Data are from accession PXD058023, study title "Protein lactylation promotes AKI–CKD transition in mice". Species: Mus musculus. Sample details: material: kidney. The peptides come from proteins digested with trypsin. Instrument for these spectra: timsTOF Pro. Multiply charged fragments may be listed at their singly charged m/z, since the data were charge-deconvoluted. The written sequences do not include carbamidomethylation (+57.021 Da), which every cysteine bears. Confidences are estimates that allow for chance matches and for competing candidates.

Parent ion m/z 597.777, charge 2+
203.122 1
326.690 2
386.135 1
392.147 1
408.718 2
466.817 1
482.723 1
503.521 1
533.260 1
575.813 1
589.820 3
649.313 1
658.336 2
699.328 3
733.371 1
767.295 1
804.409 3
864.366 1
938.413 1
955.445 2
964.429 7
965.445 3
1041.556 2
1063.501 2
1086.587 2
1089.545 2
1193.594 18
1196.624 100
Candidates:
- MVCANK[+86.0368]EEK 25%
- MVCANKEEK[+86.0368] 10%
- something else 65%
The fragments leave the site open.
Observed mass: 1193.539 Da
Matched peaks, taking the likeliest candidate: 964.429 y7, 804.409 y6, 1063.501 y8, 482.723 y7²⁺, 733.371 y5, 203.122 a2